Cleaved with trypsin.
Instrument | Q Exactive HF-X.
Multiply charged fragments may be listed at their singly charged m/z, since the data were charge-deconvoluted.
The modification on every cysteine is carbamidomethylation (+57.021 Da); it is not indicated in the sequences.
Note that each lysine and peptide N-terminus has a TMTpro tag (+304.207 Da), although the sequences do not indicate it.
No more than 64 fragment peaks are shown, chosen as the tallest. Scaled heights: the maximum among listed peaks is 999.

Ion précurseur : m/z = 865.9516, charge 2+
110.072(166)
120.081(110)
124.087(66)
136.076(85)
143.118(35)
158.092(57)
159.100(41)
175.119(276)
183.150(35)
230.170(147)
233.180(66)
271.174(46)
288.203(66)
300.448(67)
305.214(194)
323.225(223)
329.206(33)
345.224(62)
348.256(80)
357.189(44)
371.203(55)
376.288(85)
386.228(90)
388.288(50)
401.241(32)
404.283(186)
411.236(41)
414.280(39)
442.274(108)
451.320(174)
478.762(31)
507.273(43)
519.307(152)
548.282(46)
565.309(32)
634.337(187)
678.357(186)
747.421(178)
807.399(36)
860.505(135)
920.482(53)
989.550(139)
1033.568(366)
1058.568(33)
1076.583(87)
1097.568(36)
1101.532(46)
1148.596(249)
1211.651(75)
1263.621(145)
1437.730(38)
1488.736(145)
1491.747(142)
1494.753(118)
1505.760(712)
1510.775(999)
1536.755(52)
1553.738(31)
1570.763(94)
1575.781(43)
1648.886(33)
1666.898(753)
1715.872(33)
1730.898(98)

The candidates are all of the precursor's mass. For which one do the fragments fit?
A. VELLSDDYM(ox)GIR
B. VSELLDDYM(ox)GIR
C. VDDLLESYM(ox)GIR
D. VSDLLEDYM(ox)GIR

C
Matches (b and y ions) = 5 for A, 5 for B, 11 for C and 5 for D.

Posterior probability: 99%
Explained peaks: {"1033.568": "y9-CH4SO", "175.119": "y1", "1148.596": "y10-CH4SO", "305.214": "whole tag", "634.337": "b3", "678.357": "y6-CH4SO", "404.283": "b1", "747.421": "b4", "519.307": "b2", "1263.621": "y11-CH4SO", "989.550": "b6", "860.505": "b5", "1730.898": "precursor", "1076.583": "b7", "136.076": "imm(Y)", "376.288": "a1", "288.203": "y2", "345.224": "y3", "158.092": "y1-NH3", "920.482": "y8-CH4SO", "271.174": "y2-NH3", "807.399": "y7-CH4SO", "1097.568": "y9", "1058.568": "b7-H2O"}